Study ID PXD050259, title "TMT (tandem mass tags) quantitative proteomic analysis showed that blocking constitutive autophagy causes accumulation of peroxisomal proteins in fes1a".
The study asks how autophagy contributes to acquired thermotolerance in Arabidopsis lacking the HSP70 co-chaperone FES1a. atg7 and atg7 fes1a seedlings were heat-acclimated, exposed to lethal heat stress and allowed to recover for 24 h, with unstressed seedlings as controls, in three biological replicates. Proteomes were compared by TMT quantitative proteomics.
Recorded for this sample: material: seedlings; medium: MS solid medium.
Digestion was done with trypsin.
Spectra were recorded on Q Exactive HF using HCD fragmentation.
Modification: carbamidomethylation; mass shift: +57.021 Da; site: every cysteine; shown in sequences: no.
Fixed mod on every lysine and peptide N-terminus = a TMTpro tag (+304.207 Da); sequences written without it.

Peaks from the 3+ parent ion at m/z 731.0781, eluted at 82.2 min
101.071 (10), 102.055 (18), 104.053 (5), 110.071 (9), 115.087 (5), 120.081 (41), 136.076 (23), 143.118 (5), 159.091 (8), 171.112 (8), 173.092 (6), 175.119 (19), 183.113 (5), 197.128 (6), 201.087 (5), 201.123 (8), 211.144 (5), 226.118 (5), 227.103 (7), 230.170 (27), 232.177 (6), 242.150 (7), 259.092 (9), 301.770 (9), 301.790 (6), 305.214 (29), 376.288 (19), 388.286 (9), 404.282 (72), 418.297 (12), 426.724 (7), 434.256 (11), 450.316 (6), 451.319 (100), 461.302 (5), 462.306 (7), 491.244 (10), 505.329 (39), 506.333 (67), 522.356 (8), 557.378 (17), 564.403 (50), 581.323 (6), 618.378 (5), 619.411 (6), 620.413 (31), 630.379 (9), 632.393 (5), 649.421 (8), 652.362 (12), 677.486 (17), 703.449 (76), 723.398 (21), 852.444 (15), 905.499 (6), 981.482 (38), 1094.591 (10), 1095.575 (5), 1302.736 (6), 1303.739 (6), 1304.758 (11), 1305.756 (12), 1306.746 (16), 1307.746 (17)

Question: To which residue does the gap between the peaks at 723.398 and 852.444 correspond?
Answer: Delta = 129.046; match: glutamate (E) (residue mass 129.043).

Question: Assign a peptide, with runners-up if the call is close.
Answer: EFAAEEISSM(+15.99)VLIK
Match confidence: 0.99
Other possibilities: n/a

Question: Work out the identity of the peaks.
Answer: 102.055 -> immonium E | 104.053 -> immonium M | 120.081 -> immonium F | 305.214 -> whole tag | 434.256 -> b1 | 451.319 -> y1 | 564.403 -> y2 | 581.323 -> b2 | 652.362 -> b3 | 677.486 -> y3 | 723.398 -> b4 | 852.444 -> b5 | 981.482 -> b6